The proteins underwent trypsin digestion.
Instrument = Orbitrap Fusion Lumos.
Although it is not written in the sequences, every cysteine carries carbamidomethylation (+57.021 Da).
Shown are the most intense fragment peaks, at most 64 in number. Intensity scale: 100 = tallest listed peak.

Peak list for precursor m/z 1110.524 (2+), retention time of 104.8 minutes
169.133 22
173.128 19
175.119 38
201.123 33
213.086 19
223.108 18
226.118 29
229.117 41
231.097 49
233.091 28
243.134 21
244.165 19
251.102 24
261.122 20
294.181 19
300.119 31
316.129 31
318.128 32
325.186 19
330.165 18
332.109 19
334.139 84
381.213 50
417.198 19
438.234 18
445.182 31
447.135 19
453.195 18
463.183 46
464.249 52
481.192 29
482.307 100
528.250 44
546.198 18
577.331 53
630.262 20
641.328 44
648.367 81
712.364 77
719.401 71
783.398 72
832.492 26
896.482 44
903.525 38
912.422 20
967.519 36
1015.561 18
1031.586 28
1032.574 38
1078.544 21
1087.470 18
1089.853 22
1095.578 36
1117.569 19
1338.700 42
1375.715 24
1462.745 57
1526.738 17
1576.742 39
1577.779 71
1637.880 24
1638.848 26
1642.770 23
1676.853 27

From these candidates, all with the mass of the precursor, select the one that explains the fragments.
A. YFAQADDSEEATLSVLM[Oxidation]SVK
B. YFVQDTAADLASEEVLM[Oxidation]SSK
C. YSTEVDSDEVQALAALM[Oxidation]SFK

Option C.

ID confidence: confident
Fragment ions: 294.18 -> y2, 381.21 -> y3, 528.25 -> y4, 641.33 -> y5, 712.36 -> y6, 783.40 -> y7, 896.48 -> y8, 967.52 -> y9, 1095.58 -> y10, 251.10 -> b2, 481.19 -> b4, 464.25 -> y4-CH4SO, 577.33 -> y5-CH4SO, 648.37 -> y6-CH4SO, 719.40 -> y7-CH4SO, 832.49 -> y8-CH4SO, 903.53 -> y9-CH4SO, 1031.59 -> y10-CH4SO, 1078.54 -> y10-NH3, 233.09 -> b2-H2O, 334.14 -> b3-H2O, 463.18 -> b4-H2O, 223.11 -> a2, 453.20 -> a4, 300.12 -> internal STE-H2O, 318.13 -> internal STE, 330.17 -> internal TEV, 332.11 -> internal SDE, 417.20 -> internal STEV, 447.14 -> internal DSDE